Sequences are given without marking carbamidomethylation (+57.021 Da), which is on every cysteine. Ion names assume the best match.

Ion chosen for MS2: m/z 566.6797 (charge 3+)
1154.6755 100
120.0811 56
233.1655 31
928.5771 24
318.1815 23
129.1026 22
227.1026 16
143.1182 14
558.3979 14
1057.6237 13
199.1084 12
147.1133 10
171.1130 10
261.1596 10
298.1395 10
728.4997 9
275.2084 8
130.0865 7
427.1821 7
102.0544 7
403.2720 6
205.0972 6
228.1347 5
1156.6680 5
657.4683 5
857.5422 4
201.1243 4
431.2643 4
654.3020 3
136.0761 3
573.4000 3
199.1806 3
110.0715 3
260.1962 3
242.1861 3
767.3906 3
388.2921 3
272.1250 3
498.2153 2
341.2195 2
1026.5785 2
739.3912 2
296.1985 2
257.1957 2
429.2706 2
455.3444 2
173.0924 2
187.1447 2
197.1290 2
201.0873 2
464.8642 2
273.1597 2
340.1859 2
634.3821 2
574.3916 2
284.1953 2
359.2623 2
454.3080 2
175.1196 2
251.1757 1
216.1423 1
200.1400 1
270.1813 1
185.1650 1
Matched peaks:
* 147.1133 = y1+
* 275.2084 = y2+
* 388.2921 = y3+
* 558.3979 = y5+
* 657.4683 = y6+
* 728.4997 = y7+
* 857.5422 = y8+
* 429.2706 = y8++
* 928.5771 = y9+
* 1057.6237 = y10+
* 1154.6755 = y11+
* 634.3821 = y12++
* 261.1596 = b2+
* 318.1815 = b3+
* 431.2643 = b4+
* 129.1026 = y1-H2O+
* 130.0865 = y1-NH3+
* 257.1957 = y2-H2O+
* 233.1655 = a2+
* 403.2720 = a4+
* 143.1182 = int(GI-CO)
* 171.1130 = int(GI)
* 173.0924 = int(EA-CO)
* 199.1084 = int(PE-CO)
* 201.0873 = int(EA)
* 205.0972 = int(FG)
* 227.1026 = int(PE)
* 228.1347 = int(AVG)
* 242.1861 = int(IK)
* 270.1813 = int(VGL)
* 272.1250 = int(AEA)
* 284.1953 = int(GIL)
* 298.1395 = int(PEA)
* 340.1859 = int(LPE)
* 341.2195 = int(AVGL)
* 427.1821 = int(PEAE)
* 498.2153 = int(PEAEA)
* 102.0544 = imm. E
* 120.0811 = imm. F
Call: IFGILPEAEAVGLIKK
Confidence: high, 99%
Modified residues: none | Molecular formula: C81H136N18O21 | Precursor error: +2.7 ppm | Explained intensity: 89% | Protein: Pyruvate ferredoxin/flavodoxin oxidoreductase (TPE_0803, S6A867) | Position in protein: 569-584 | Precursor neutral mass: 1697.017 Da | Order taken from the database: I1-F2, G12-L13

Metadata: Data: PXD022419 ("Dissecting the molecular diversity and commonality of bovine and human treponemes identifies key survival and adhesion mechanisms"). Conditions of this sample: organism: Treponema pedis; material: cell pellet. Protease: trypsin. Instrument for these spectra: Q Exactive.